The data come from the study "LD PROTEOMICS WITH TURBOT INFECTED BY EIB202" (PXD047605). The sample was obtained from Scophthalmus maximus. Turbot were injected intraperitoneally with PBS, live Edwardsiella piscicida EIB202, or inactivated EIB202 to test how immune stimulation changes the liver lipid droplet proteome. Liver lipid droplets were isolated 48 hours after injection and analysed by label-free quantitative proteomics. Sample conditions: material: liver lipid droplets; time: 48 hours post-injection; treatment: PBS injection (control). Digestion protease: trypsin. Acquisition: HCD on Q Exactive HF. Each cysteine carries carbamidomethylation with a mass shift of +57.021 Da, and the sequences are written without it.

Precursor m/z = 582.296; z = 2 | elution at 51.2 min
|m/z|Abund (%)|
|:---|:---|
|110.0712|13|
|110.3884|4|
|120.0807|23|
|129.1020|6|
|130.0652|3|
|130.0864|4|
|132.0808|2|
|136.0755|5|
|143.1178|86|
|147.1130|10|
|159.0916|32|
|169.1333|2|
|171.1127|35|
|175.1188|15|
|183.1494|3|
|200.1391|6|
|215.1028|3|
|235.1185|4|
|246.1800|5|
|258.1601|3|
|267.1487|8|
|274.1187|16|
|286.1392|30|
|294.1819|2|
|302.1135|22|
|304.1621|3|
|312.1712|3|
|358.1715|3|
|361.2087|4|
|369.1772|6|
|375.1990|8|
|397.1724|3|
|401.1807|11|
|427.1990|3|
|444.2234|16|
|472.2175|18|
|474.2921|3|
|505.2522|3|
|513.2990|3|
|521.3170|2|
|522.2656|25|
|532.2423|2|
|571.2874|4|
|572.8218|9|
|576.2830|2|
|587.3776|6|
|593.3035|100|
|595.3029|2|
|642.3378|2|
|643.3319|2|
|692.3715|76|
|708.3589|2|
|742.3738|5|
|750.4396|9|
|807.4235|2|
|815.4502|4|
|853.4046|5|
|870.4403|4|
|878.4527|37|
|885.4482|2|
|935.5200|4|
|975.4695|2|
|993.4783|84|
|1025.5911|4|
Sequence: AVDWVAFAER
Confidence: 99%
Modifications: none | Molecular formula: C54H78N14O15 | Bond coverage: 8 of 9 | Measured neutral mass: 1162.577 Da | Order taken from the database: A1-V2
Explained peaks:
| m/z | ion |
|---|---|
| 120.0807 | immonium F |
| 143.1178 | a2 |
| 159.0916 | immonium W |
| 171.1127 | b2 |
| 175.1188 | y1 |
| 215.1028 | VD internal |
| 274.1187 | DW-CO internal |
| 286.1392 | b3 |
| 302.1135 | DW internal |
| 304.1621 | y2 |
| 358.1715 | y3-NH3 |
| 375.1990 | y3 |
| 401.1807 | VDW internal |
| 444.2234 | a4 |
| 472.2175 | b4 |
| 522.2656 | y4 |
| 571.2874 | b5 |
| 576.2830 | y5-NH3 |
| 593.3035 | y5 |
| 692.3715 | y6 |
| 878.4527 | y7 |
| 975.4695 | y8-H2O |
| 993.4783 | y8 |